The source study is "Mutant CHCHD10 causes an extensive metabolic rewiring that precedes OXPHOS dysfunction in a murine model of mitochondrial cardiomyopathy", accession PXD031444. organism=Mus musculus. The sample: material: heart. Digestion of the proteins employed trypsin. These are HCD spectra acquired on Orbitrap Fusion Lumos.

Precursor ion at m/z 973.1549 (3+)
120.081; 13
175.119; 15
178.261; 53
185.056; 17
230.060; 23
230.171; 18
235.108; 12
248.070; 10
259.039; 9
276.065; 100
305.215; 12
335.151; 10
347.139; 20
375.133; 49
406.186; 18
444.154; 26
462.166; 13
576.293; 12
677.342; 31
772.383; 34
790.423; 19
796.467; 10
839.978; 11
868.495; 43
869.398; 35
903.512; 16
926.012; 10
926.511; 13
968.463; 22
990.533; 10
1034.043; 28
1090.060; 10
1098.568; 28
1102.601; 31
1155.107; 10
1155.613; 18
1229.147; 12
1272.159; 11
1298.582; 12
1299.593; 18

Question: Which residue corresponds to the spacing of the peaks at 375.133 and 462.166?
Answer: The step is 87.033; serine (S) has residue mass 87.032 and matches it.

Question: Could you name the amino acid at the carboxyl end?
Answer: Arginine, symbol R.

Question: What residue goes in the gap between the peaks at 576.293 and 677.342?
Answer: gap=101.049; residue=threonine (T); residue mass=101.048

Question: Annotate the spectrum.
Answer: 175.119 [y1] | 335.151 [y2] | 406.186 [y3] | 576.293 [y5] | 677.342 [y6] | 790.423 [y7] | 903.512 [y8] | 1102.601 [y11] | 796.467 [y13(2+)] | 839.978 [y14(2+)] | 868.495 [y15(2+)] | 926.012 [y16(2+)] | 990.533 [y17(2+)] | 1034.043 [y18(2+)] | 1098.568 [y19(2+)] | 1155.107 [y20(2+)] | 1272.159 [y22(2+)] | 276.065 [b2] | 375.133 [b3] | 462.166 [b4] | 1090.060 [y19-NH3(2+)] | 444.154 [b4-H2O] | 248.070 [a2] | 347.139 [a3] | 235.108 [internal SF] | 120.081 [immonium F] | 305.215 [intact tag] | 926.511 [y16(2+) iso1] | 1155.613 [y20(2+) iso1]

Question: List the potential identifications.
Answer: C[+57.0215]DVSFLESEDGSGK[+304.2071]GAALITAVAC[+57.0215]R
Chance of being right: 99%

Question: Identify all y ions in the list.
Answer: y1, y2, y3, y5, y6, y7, y8, y11, y13, y14, y15, y16, y17, y18, y19, y20 and y22.